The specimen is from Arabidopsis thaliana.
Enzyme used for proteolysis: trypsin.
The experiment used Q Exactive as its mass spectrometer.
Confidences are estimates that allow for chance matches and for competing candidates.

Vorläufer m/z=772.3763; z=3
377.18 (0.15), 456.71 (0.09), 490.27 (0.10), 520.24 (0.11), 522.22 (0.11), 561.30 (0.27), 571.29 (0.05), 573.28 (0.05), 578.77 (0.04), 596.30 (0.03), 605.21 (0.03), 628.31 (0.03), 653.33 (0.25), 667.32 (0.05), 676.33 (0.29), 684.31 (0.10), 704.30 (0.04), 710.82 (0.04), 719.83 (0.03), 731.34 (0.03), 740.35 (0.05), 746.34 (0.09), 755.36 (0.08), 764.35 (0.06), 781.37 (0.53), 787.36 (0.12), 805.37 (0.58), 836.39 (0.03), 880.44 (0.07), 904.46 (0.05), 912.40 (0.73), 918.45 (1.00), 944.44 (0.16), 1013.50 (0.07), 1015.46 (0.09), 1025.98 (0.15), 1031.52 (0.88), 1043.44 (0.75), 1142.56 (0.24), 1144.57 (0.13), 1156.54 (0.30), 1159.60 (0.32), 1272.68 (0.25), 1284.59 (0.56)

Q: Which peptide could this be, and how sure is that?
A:
- AHPDVFNMMLQILEDGRLTD: 0.99

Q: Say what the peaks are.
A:
561.30: y5+
676.33: y6+
805.37: y7+
918.45: y8+
1159.60: y10+
1272.68: y11+
667.32: b6+
781.37: b7+
912.40: b8+
456.71: b8++
1043.44: b9+
522.22: b9++
1156.54: b10+
578.77: b10++
1284.59: b11+
787.36: y7-H2O+
1142.56: y10-NH3+
571.29: y10-H2O++
704.30: int. PDVFNM

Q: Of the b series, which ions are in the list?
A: b6, b7, b8, b9, b10 and b11.